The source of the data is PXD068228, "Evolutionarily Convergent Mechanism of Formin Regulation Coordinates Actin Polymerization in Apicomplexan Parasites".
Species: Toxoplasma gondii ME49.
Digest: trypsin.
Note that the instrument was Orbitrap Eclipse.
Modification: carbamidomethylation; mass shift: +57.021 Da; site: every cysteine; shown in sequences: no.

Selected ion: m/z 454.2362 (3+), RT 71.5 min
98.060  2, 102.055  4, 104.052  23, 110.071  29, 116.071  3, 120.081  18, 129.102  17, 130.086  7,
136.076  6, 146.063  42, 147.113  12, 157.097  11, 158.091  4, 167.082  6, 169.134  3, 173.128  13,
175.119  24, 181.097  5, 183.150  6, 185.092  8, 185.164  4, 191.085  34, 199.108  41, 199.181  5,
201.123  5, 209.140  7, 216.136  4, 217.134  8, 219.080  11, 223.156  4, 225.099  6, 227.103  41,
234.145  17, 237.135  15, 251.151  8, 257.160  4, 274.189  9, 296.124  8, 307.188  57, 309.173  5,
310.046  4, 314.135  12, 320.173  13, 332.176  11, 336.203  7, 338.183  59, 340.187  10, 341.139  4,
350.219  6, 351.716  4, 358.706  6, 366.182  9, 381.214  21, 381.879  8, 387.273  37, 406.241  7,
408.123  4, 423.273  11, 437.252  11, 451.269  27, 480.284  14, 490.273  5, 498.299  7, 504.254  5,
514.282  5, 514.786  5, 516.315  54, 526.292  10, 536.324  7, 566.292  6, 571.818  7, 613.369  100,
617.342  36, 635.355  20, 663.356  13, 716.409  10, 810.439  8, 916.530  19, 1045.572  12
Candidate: MSPESIVHVFSK (confidence 0.99)
PTMs: none; Bonds covered: 9 of 11; Source protein: Bacterial alpha-2-macroglobulin MG10 domain-containing protein (TGME49_215910, A0A125YHY7); Observed mass: 1359.687 Da; Stretches of unproven order: M1-S2, S5-I6
Fragment matches: 102.055 imm. E, 104.052 imm. M, 110.071 imm. H, 120.081 imm. F, 129.102 y1-H2O, 130.086 y1-NH3, 147.113 y1, 191.085 a2, 216.136 y2-H2O, 219.080 b2, 234.145 y2, 296.124 internal-SPE-H2O, 309.173 y5++, 314.135 internal-SPE, 336.203 internal-VHV, 350.219 internal-IVH, 358.706 y6++, 381.214 y3, 406.241 y7-H2O++, 437.252 internal-SIVH, 480.284 y4, 514.282 y9-H2O++, 514.786 y9-H2O++ isotope, 526.292 internal-PESIV, 571.818 y10++, 617.342 y5, 716.409 y6, 916.530 y8, 1045.572 y9